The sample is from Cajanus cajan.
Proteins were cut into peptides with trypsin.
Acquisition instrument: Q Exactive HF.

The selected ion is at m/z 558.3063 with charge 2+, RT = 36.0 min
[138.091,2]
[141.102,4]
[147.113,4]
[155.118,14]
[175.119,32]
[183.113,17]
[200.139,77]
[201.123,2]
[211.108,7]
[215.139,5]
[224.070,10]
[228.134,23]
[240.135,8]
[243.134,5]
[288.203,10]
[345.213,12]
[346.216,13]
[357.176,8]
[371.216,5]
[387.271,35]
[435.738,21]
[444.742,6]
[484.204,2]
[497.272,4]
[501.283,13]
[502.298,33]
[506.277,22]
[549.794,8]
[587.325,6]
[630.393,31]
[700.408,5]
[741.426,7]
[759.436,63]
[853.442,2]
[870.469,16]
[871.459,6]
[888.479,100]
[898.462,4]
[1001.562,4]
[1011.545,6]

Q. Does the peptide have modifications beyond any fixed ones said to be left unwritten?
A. Negative.

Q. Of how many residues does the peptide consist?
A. Its length is 9 residues.

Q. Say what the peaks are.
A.
  175.119 y_1 +R
  288.203 y_2 +I
  387.271 y_3 +V
  502.298 y_4 +D
  630.393 y_5 +K
  759.436 y_6 +E
  888.479 y_7 +E
  444.742 y_7++
  1001.562 y_8 +L
  501.283 y_8++
  228.134 b_2 +NL
  357.176 b_3 +E
  741.426 y_6-H2O
  371.216 y_6-H2O++
  870.469 y_7-H2O
  871.459 y_7-NH3
  435.738 y_7-H2O++
  211.108 b_2-NH3
  200.139 a_2
  549.794 precursor-NH3++
  215.139 LE-CO internal
  243.134 LE internal

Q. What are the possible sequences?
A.
#1 NLEEKDVIR, near certain